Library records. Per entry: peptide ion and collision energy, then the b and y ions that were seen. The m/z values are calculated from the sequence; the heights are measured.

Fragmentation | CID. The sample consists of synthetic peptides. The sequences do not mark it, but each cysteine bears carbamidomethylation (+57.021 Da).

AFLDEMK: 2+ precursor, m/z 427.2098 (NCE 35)
147.113 (10) y1
219.113 (310) b2
278.153 (40) y2
318.157 (10) y5(2+)
332.197 (60) b3
391.691 (50) y6(2+)
407.196 (20) y3
447.224 (10) b4
522.223 (190) y4
576.266 (20) b5
635.307 (1000) y5
707.307 (20) b6
782.375 (30) y6

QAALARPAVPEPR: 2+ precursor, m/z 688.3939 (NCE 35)
271.140 (20) b3
272.172 (650) y2
334.690 (20) y6(2+)
354.711 (10) b7(2+)
383.216 (30) y7(2+)
384.224 (30) b4
390.230 (10) b8(2+)
401.214 (20) y3
439.764 (20) b9(2+)
455.261 (30) b5
461.267 (20) y8(2+)
488.290 (30) b10(2+)
496.785 (20) y9(2+)
498.267 (70) y4
553.327 (60) y10(2+)
588.846 (40) y11(2+)
597.336 (40) y5
601.338 (60) b12(2+)
611.362 (70) b6
624.365 (190) y12(2+)
668.373 (50) y6
765.425 (140) y7
779.452 (10) b8
878.521 (90) b9
975.573 (30) b10
1104.616 (1000) b11
1105.648 (650) y10
1201.669 (30) b12

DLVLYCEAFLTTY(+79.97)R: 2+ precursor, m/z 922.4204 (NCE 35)
328.187 (60) b3
418.149 (50) y2
441.271 (60) b4
476.220 (20) y7(2+)
519.196 (160) y3
604.334 (80) b5
620.244 (380) y4
620.757 (100) y9(2+)
702.289 (40) y10(2+)
733.328 (190) y5
758.831 (170) y11(2+)
764.365 (100) b6
808.365 (110) y12(2+)
864.907 (100) y13(2+)
880.396 (310) y6
893.407 (1000) b7
951.434 (130) y7
964.444 (150) b8
1080.476 (120) y8
1111.513 (190) b9
1224.597 (340) b10
1240.507 (230) y9
1325.645 (120) b11
1403.570 (240) y10
1426.692 (20) b12
1516.654 (110) y11
1669.722 (20) b13

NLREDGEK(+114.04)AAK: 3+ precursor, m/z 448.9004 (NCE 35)
147.113 (130) y1
192.621 (10) b3(2+)
218.150 (130) y2
228.134 (30) b2
257.143 (20) b4(2+)
266.166 (110) y4(2+)
289.187 (290) y3
314.656 (110) b5(2+)
330.687 (80) y5(2+)
343.167 (40) b6(2+)
359.198 (560) y6(2+)
384.235 (100) b3
407.688 (140) b7(2+)
416.712 (140) y7(2+)
481.233 (30) y8(2+)
513.278 (140) b4
528.757 (180) b8(2+)
531.325 (420) y4
559.283 (360) y9(2+)
564.276 (160) b9(2+)
599.794 (410) b10(2+)
615.826 (1000) y10(2+)
628.305 (340) b5
660.367 (40) y5
685.326 (70) b6
717.389 (100) y6
814.369 (150) b7
832.416 (30) y7

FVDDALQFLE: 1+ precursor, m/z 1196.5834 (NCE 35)
477.198 (10) b4
536.271 (70) y4
548.235 (10) b5
649.356 (30) y5
661.319 (90) b6
720.393 (40) y6
789.378 (240) b7
835.420 (110) y7
936.446 (660) b8
950.447 (120) y8
1049.530 (1000) b9

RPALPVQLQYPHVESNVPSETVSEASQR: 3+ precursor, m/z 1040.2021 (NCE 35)
438.282 (30) b4
461.247 (30) y4
583.838 (30) b10(2+)
590.289 (20) y5
634.404 (20) b6
677.321 (60) y6
700.893 (150) b12(2+)
702.342 (30) y13(2+)
745.858 (10) y14(2+)
750.428 (140) b13(2+)
762.462 (40) b7
776.390 (20) y7
814.949 (160) b14(2+)
858.465 (50) b15(2+)
875.546 (40) b8
877.437 (70) y8
915.487 (310) b16(2+)
928.443 (20) y17(2+)
965.021 (900) b17(2+)
976.969 (140) y18(2+)
1003.605 (100) b9
1006.480 (40) y9
1013.547 (30) b18(2+)
1058.501 (10) y19(2+)
1093.512 (30) y10
1121.584 (50) b20(2+)
1122.530 (30) y20(2+)
1166.668 (270) b10
1172.108 (10) b21(2+)
1190.565 (1000) y11
1221.642 (30) b22(2+)
1265.158 (20) b23(2+)
1289.633 (90) y12
1329.680 (50) b24(2+)
1341.162 (20) y24(2+)
1365.198 (50) b25(2+)
1400.780 (20) b12
1403.676 (40) y13
1433.223 (20) y26(2+)
1472.744 (30) b27(2+)
1481.749 (30) y27(2+)
1490.708 (100) y14
1499.848 (20) b13
1619.751 (90) y15
1718.819 (30) y16
1929.034 (10) b17
1952.931 (20) y18

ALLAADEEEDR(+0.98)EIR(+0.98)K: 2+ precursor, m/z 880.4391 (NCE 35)
298.213 (190) b3
304.198 (410) y2
369.250 (170) b4
417.282 (460) y3
440.287 (470) b5
538.765 (20) y8(2+)
546.325 (1000) y4
555.314 (300) b6
603.286 (20) y9(2+)
660.799 (170) y10(2+)
672.302 (90) b12(2+)
684.356 (480) b7
696.318 (80) y11(2+)
703.410 (350) y5
728.844 (120) b13(2+)
731.836 (310) y12(2+)
788.378 (490) y13(2+)
807.386 (50) b14(2+)
813.399 (480) b8
818.437 (820) y6
844.921 (90) y14(2+)
942.441 (480) b9
947.479 (530) y7
1057.468 (620) b10
1076.522 (590) y8
1205.564 (420) y9
1214.554 (820) b11
1320.591 (690) y10
1343.596 (950) b12
1391.629 (620) y11
1456.680 (1000) b13
1462.666 (240) y12
1575.750 (20) y13
1613.765 (680) b14

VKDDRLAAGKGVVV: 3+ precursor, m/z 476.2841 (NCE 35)
217.155 (40) y2
228.171 (60) b2
343.198 (50) b3
364.208 (20) b6(2+)
399.727 (50) b7(2+)
435.246 (40) b8(2+)
458.225 (30) b4
485.314 (60) y10(2+)
527.804 (130) b10(2+)
542.827 (260) y11(2+)
556.315 (40) b11(2+)
558.361 (30) y6
600.341 (1000) y12(2+)
605.849 (240) b12(2+)
629.398 (50) y7
655.383 (210) b13(2+)
664.388 (170) y13(2+)
700.435 (20) y8
727.410 (10) b6
798.447 (10) b7

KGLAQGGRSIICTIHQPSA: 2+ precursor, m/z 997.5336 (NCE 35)
539.257 (40) y5
671.867 (10) b13(2+)
728.409 (30) b14(2+)
753.389 (30) y7
768.448 (20) b8
796.938 (220) b15(2+)
848.433 (10) y16(2+)
860.967 (1000) b16(2+)
904.975 (40) y17(2+)
909.494 (50) b17(2+)
913.420 (30) y8
933.486 (100) y18(2+)
953.010 (100) b18(2+)
968.564 (50) b10
1081.648 (60) b11
1342.726 (20) b13
1455.810 (110) b14
1496.764 (10) y14
1592.869 (70) b15
1720.927 (20) b16

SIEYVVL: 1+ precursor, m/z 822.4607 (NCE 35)
330.239 (30) y3
493.302 (220) y4
592.298 (820) b5
622.345 (30) y5
691.366 (1000) b6

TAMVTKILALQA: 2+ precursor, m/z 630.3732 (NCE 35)
218.114 (120) y2
304.133 (60) b3
331.198 (90) y3
402.235 (340) y4
403.201 (150) b4
429.276 (10) y8(2+)
465.278 (20) b9(2+)
478.811 (20) y9(2+)
504.249 (40) b5
515.319 (130) y5
521.820 (150) b10(2+)
544.331 (110) y10(2+)
579.849 (130) y11(2+)
585.849 (520) b11(2+)
745.428 (90) b7
756.498 (70) y7
857.545 (220) y8
858.512 (1000) b8
929.549 (280) b9
956.614 (80) y9
1042.633 (390) b10
1087.654 (40) y10

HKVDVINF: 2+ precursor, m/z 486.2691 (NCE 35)
166.086 (160) y1
266.161 (60) b2
280.129 (440) y2
346.708 (30) b6(2+)
365.230 (30) b3
393.213 (130) y3
403.730 (490) b7(2+)
417.740 (10) y7(2+)
480.257 (110) b4
579.325 (140) b5
607.309 (10) y5
692.409 (1000) b6
706.377 (60) y6
806.452 (180) b7
834.472 (10) y7

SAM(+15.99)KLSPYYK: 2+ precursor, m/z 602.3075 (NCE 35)
306.112 (30) b3
310.176 (40) y2
434.207 (40) b4
473.239 (20) y3
523.273 (230) y8(2+)
529.255 (50) b9(2+)
547.291 (80) b5
558.792 (30) y9(2+)
570.292 (1000) y4
634.323 (50) b6
657.324 (210) y5
770.408 (190) y6
894.439 (40) b8
898.503 (100) y7
1045.539 (10) y8
1057.502 (50) b9